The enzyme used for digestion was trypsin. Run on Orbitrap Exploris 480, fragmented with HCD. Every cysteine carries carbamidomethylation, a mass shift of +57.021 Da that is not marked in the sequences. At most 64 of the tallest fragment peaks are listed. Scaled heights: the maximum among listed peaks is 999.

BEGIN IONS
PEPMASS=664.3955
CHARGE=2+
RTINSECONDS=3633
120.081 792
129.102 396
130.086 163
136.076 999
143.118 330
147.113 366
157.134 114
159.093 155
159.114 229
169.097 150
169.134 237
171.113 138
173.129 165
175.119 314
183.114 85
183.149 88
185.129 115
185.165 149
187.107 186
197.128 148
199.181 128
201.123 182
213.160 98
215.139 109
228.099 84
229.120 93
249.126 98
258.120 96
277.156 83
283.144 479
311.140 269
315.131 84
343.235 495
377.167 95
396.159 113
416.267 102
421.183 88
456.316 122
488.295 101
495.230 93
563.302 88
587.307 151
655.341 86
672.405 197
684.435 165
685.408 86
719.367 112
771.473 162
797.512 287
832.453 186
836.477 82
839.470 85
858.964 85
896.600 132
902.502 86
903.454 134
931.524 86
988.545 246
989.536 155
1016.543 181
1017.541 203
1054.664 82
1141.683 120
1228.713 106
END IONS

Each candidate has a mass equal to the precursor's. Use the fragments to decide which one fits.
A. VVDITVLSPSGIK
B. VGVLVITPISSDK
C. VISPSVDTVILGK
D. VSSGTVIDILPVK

Select D (VSSGTVIDILPVK).

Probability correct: 99%
Labelled peaks:
343.235	y3
129.102	y1-H2O
147.113	y1
797.512	y7
159.114	a2
187.107	b2
684.435	y6
130.086	y1-NH3
169.097	b2-H2O
456.316	y4
1141.683	y11
1228.713	y12
1054.664	y10